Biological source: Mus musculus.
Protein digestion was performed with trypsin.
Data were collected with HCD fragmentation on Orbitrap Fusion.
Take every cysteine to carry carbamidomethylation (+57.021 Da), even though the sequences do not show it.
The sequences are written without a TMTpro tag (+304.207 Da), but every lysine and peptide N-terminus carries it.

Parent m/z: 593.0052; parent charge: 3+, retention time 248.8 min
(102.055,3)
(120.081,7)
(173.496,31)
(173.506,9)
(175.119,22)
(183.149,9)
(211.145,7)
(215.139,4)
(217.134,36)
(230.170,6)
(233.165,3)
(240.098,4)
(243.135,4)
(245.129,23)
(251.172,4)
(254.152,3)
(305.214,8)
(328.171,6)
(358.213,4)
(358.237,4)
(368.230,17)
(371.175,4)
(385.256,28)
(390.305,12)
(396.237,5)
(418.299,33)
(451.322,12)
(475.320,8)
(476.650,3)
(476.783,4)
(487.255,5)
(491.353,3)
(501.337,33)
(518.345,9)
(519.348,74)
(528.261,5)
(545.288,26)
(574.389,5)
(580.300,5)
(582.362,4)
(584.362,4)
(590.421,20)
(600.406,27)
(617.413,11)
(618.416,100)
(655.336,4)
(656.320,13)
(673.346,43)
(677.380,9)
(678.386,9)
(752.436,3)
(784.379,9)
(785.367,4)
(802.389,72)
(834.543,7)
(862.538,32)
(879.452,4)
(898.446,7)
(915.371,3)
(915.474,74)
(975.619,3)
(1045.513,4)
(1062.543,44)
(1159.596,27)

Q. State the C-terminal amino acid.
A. Arginine, written R.

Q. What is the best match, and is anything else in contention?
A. ITVPFLEQCPIR (confident)

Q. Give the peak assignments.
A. [(618.42, "b3"), (915.47, "y7"), (519.35, "b2"), (802.39, "y6"), (1062.54, "y8"), (673.35, "y5"), (217.13, "int PF-CO"), (418.30, "b1"), (501.34, "b2-H2O"), (862.54, "b5"), (385.26, "y3"), (1159.60, "y9"), (600.41, "b3-H2O"), (545.29, "y4"), (245.13, "int PF"), (175.12, "y1"), (590.42, "a3"), (368.23, "y3-NH3"), (656.32, "y5-NH3"), (390.31, "a1"), (183.15, "int PI-CO"), (784.38, "y6-H2O"), (305.21, "intact tag"), (120.08, "imm. F"), (898.45, "y7-NH3"), (211.15, "int PI"), (834.54, "a5"), (528.26, "y4-NH3"), (580.30, "y9++"), (487.26, "int PFLE"), (243.14, "int LE"), (215.14, "int LE-CO"), (358.21, "int PFL"), (371.18, "int CPI"), (785.37, "y6-NH3"), (1045.51, "y8-NH3"), (975.62, "b6"), (102.06, "imm. E"), (491.35, "a2")]

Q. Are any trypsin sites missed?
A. Count: 0.

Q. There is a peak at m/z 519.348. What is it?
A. The peak at m/z 519.348 comes from b2, that is, the first 2 residues (IT), charge 1+.

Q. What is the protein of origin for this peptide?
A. Prolyl endopeptidase (Prep, Q9QUR6), residues 49 to 60.